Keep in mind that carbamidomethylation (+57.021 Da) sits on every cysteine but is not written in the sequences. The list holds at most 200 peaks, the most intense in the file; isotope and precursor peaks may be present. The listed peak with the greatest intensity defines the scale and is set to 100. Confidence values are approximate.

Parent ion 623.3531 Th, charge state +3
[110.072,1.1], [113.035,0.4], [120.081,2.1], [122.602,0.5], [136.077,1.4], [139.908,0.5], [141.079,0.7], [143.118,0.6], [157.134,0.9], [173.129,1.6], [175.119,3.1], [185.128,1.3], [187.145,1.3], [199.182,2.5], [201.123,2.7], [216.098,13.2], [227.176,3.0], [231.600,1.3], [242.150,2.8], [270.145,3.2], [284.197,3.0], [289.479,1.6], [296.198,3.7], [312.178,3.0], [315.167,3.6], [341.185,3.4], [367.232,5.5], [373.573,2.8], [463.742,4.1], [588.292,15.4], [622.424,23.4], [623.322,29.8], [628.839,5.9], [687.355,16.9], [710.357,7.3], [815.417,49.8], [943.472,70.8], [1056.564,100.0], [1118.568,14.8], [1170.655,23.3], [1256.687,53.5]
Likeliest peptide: TNVALLSILQQVFEHR
Est. probability: 99%
Backbone bonds with an ion: 10 of 15
Source protein: Putative activating signal cointegrator 1 complex subunit 3 (TGRH88_063560, A0A7J6JV55)
Location: 814-829
Neutral mass: 1867.037 Da
Annotated peaks:
mz,ion
175.119,y1+ +R
312.178,y2+ +H
588.292,y4+ +FE
687.355,y5+ +V
815.417,y6+ +Q
943.472,y7+ +Q
1056.564,y8+ +L
1256.687,y10+ +SI
628.839,y10++
216.098,b2+ +TN
315.167,b3+ +V
157.134,internal AL-CO
173.129,internal LS-CO
185.128,internal AL
199.182,internal LL-CO
201.123,internal LS
227.176,internal LL
242.150,internal LQ
284.197,internal VAL
110.072,immonium H
120.081,immonium F

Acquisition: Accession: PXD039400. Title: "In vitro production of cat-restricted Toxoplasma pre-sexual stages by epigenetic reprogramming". The study covers Homo sapiens and Toxoplasma gondii RH. Digestion: trypsin. Measurements were performed with Q Exactive HF as the instrument.